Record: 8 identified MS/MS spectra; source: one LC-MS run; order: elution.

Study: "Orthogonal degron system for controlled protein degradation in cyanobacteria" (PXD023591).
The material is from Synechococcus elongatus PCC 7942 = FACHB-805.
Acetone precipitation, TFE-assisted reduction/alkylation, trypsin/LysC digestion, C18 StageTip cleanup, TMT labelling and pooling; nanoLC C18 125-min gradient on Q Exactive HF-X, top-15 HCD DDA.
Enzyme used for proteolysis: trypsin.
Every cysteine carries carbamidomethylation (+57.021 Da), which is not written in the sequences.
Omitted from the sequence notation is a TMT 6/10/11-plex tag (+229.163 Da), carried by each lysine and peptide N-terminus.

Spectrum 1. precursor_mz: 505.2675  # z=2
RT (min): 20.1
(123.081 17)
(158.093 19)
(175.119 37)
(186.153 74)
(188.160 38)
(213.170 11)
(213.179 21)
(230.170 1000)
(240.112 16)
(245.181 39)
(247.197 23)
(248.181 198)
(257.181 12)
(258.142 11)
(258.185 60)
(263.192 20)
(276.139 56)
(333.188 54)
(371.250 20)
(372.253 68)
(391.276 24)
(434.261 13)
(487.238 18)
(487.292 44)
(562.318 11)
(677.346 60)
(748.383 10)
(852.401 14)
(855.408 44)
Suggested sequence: GFQDASR
Confidence: 90%
Modifications: only the fixed ones; Precursor mass error: +1.3 ppm
Annotation: whole tag at 230.170 | b4 at 677.346 | y3 at 333.188 | y1 at 175.119 | y1-NH3 at 158.093 | b2 at 434.261 | b3 at 562.318 | b5 at 748.383

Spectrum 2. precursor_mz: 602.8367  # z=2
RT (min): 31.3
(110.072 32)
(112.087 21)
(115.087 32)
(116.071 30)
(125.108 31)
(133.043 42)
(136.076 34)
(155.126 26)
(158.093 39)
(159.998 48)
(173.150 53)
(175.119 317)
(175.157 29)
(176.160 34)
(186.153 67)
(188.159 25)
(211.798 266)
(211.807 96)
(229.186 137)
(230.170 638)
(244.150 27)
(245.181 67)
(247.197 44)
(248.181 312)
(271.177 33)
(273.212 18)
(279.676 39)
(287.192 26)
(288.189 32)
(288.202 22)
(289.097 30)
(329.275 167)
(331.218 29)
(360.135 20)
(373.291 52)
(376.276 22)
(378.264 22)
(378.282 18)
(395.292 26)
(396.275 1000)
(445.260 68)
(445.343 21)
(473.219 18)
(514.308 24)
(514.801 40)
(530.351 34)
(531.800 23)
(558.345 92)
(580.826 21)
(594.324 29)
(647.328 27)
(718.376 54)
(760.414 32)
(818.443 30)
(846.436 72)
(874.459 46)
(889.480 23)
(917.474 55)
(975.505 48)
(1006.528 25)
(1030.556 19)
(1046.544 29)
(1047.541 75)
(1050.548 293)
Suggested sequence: TNLCQAIR
Confidence: 99%
Modifications: only the fixed ones; Precursor mass error: -0.7 ppm
Annotation: whole tag at 230.170 | y1 at 175.119 | b3 at 558.345 | b5 at 846.436 | b2 at 445.260 | b6 at 917.474 | b4 at 718.376 | y7 at 874.459 | C(cam) immonium at 133.043 | y1-NH3 at 158.093 | a3 at 530.351 | y2-NH3 at 271.177 | y6 at 760.414 | a5 at 818.443 | p-NH3^2 at 594.324 | b1 at 331.218 | y4^2 at 244.150 | y5 at 647.328 | a6 at 889.480 | y2 at 288.202 | R-NH3 immonium at 112.087 | b7 at 1030.556

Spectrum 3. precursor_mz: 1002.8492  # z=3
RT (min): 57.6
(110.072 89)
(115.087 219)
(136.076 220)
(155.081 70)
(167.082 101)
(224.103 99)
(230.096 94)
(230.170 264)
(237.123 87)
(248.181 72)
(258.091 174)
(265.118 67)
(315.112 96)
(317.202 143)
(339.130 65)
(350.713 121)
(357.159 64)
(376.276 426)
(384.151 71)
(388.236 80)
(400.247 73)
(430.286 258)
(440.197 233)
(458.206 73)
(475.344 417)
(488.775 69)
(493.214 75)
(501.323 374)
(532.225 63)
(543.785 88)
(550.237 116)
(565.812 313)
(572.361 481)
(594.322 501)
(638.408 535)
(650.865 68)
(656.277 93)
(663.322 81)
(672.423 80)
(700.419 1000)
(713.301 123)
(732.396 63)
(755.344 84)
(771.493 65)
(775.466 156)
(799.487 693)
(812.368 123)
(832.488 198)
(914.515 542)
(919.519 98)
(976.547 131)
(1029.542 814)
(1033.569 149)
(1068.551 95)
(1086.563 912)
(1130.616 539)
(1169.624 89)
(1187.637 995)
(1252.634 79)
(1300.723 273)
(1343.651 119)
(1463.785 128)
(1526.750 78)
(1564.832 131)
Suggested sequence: SIAAQVDDGPCVTYIGPGGSGHYVK
Confidence: 99%
Modifications: only the fixed ones; Precursor mass error: -2.2 ppm
Annotation: b5 at 700.419 | y10 at 1187.637 | b9 at 1086.563 | b8 at 1029.542 | b6 at 799.487 | b7 at 914.515 | y9 at 1130.616 | y3 at 638.408 | y10^2 at 594.322 | b4 at 572.361 | y1 at 376.276 | y2 at 475.344 | b3 at 501.323 | y9^2 at 565.812 | y11 at 1300.723 | whole tag at 230.170 | b2 at 430.286 | Y immonium at 136.076 | y5 at 832.488 | int PC at 258.091 | y4 at 775.466 | y8 at 1033.569 | b1 at 317.202 | y13 at 1564.832 | y7 at 976.547 | y12 at 1463.785 | b11 at 1343.651 | y6 at 919.519 | int GPC at 315.112 | b9-H2O at 1068.551 | int PC-CO at 230.096 | H immonium at 110.072 | y10-H2O at 1169.624 | int TY-CO at 237.123 | y4^2 at 388.236 | a5 at 672.423 | int PGGSGH at 493.214 | int PCVT at 458.206 | int GP at 155.081 | y7^2 at 488.775 | y11^2 at 650.865 | int TY at 265.118 | a6 at 771.493 | int PCV at 357.159 | y12^2 at 732.396

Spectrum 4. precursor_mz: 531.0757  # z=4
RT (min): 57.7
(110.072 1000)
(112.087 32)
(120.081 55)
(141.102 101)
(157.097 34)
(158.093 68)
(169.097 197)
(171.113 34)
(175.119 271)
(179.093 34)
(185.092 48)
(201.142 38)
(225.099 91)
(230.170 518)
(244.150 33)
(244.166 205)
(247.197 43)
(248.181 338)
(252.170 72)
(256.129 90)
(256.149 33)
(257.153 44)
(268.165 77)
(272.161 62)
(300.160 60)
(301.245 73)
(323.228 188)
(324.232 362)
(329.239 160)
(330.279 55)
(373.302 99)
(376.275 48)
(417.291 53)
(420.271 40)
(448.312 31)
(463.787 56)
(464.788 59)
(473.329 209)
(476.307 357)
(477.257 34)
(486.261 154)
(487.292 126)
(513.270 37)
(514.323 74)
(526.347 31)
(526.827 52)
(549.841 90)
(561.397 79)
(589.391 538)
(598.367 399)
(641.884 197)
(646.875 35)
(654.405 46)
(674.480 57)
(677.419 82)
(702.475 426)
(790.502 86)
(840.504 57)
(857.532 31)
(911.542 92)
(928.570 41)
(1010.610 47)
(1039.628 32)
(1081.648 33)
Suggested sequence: VFLLHSPAVASVQVLRR
Confidence: 99%
Modifications: only the fixed ones; Precursor mass error: -2.3 ppm
Annotation: H immonium at 110.072 | b3 at 589.391 | whole tag at 230.170 | b4 at 702.475 | y11^2 at 598.367 | b2 at 476.307 | y1 at 175.119 | int PA at 169.097 | y12^2 at 641.884 | b1 at 329.239 | int PA-CO at 141.102 | y8-NH3 at 911.542 | int HS at 225.099 | y10^2 at 549.841 | int SPA at 256.129 | a3 at 561.397 | int PAV at 268.165 | y9^2 at 514.323 | a1 at 301.245 | y1-NH3 at 158.093 | y8^2 at 464.788 | a4 at 674.480 | y7-NH3 at 840.504 | b6^2 at 463.787 | F immonium at 120.081 | int SP at 185.092 | y9-NH3 at 1010.610 | y5-NH3 at 654.405 | y8 at 928.570 | b5^2 at 420.271 | int AV at 171.113 | int SP-CO at 157.097 | y10-NH3 at 1081.648 | R-NH3 immonium at 112.087 | y4-NH3 at 526.347 | a2 at 448.312 | y7 at 857.532

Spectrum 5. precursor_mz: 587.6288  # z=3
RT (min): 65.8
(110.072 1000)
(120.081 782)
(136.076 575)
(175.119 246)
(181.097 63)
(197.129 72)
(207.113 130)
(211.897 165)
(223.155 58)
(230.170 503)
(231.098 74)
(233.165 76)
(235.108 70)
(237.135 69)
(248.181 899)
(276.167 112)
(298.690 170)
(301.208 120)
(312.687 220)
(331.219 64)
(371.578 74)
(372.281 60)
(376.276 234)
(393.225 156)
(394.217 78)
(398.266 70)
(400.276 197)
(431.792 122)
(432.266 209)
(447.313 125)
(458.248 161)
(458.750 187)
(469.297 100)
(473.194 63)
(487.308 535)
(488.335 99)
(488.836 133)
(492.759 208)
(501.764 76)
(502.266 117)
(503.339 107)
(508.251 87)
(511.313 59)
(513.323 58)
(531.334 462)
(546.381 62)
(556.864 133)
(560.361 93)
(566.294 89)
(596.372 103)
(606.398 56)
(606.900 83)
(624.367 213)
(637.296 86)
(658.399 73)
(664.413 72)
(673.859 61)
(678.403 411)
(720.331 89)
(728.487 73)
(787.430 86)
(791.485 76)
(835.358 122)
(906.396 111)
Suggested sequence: TTVFLADM[Oxidation]EDFAR
Confidence: 99%
Modifications: oxidation on M8; Precursor mass error: -0.5 ppm
Annotation: F immonium at 120.081 | whole tag at 230.170 | b3 at 531.334 | b4 at 678.403 | y1 at 175.119 | b2 at 432.266 | y3 at 393.225 | y7-CH4SO at 835.358 | y8-CH4SO at 906.396 | a3 at 503.339 | p-CH4SO^3 at 566.294 | y6-CH4SO at 720.331 | y4 at 508.251 | y5 at 637.296 | b5 at 791.485 | b1 at 331.219 | b3-H2O at 513.323

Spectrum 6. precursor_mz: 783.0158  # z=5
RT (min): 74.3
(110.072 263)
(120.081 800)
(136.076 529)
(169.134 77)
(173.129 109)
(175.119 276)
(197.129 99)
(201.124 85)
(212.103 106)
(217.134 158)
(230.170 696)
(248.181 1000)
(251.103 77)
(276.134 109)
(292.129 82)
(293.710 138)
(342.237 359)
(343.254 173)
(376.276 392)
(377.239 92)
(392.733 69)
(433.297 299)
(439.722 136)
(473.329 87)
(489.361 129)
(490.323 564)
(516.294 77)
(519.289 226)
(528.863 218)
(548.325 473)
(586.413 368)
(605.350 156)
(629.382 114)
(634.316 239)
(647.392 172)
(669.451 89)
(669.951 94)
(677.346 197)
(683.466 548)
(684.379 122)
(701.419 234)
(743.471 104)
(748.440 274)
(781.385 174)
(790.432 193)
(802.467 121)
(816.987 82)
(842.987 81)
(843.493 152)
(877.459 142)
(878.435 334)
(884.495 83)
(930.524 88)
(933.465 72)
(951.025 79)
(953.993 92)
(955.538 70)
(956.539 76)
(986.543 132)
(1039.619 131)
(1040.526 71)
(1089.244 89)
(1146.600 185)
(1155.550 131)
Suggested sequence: LFPNTQTDYQFQVQATDCQKPVCPPLK
Confidence: 99%
Modifications: only the fixed ones; Precursor mass error: +1.5 ppm
Annotation: F immonium at 120.081 | whole tag at 230.170 | b2 at 490.323 | y4 at 683.466 | Y immonium at 136.076 | y1 at 376.276 | y3 at 586.413 | y4^2 at 342.237 | b4 at 701.419 | b8 at 1146.600 | b1 at 343.254 | y5 at 843.493 | y3^2 at 293.710 | y13^2 at 986.543 | y7 at 1039.619 | y2 at 489.361 | b5 at 802.467 | int QF at 276.134 | int PN at 212.103 | int PV at 197.129 | b6 at 930.524 | int YQ at 292.129 | y10^2 at 842.987 | y12^2 at 951.025 | int PV-CO at 169.134

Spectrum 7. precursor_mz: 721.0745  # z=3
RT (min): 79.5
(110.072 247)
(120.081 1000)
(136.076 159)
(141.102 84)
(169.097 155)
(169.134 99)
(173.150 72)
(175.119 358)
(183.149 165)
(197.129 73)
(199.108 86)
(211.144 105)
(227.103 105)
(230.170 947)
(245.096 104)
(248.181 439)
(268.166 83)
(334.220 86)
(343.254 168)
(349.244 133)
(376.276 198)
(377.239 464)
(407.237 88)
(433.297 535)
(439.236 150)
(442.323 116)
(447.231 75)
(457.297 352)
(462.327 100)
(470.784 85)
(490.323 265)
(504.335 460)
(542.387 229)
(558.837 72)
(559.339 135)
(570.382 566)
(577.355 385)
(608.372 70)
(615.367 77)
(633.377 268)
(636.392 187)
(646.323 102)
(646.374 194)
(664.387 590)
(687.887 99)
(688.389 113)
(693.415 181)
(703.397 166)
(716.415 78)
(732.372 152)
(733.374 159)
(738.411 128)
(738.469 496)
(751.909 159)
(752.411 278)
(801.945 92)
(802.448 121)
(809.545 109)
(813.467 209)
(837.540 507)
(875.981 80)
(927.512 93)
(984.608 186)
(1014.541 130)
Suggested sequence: LNIPAVFVSGGPM[Oxidation]EAGK
Confidence: 99%
Modifications: oxidation on M13; Precursor mass error: -0.1 ppm
Annotation: F immonium at 120.081 | whole tag at 230.170 | b3 at 570.382 | y2 at 433.297 | b6 at 837.540 | b5 at 738.469 | y3 at 504.335 | b2 at 457.297 | y4 at 633.377 | a3 at 542.387 | y6-CH4SO at 813.467 | y1 at 376.276 | b7 at 984.608 | b1 at 343.254 | y6^2 at 439.236 | y9-CH4SO at 1014.541 | a6 at 809.545 | y8-CH4SO at 927.512 | y6-CH4SO^2 at 407.237 | int PAV at 268.166 | y5-CH4SO at 716.415 | y4-H2O at 615.367

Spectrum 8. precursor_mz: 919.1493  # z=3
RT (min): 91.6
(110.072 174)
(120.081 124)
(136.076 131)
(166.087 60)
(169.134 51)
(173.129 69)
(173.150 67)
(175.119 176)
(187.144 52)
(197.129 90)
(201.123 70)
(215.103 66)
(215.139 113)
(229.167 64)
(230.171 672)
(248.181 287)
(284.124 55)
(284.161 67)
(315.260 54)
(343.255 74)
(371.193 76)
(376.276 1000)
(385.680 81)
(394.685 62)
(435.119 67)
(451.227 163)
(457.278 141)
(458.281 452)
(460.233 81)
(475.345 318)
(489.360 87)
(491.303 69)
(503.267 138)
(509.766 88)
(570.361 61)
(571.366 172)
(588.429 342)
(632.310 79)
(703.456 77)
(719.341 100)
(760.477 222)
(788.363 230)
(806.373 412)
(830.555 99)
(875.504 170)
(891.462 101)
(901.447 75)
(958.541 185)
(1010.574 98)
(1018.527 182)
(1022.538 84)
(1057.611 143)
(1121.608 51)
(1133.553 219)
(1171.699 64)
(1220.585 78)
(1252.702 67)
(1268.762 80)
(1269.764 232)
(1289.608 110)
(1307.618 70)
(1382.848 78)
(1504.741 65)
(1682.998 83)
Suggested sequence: GTDESSIVDSSLTLVM[Oxidation]DGDLVK
Confidence: 99%
Modifications: oxidation on M16; Precursor mass error: +0.4 ppm
Annotation: y1 at 376.276 | whole tag at 230.171 | b6 at 806.373 | y3 at 588.429 | y2 at 475.345 | b6-H2O at 788.363 | y5 at 760.477 | b9 at 1133.553 | y7-CH4SO at 958.541 | b8 at 1018.527 | y6 at 875.504 | y8-CH4SO at 1057.611 | b3 at 503.267 | int LT at 215.139 | b11-H2O at 1289.608 | b5 at 719.341 | int LT-H2O at 197.129 | y7 at 1022.538 | b4 at 632.310 | b10 at 1220.585 | y4 at 703.456 | b7-H2O at 901.447 | b11 at 1307.618 | int SI at 201.123 | int SI-CO at 173.129 | int M[Oxidation]DGD at 435.119 | int VD at 215.103 | int LT-CO at 187.144 | y8 at 1121.608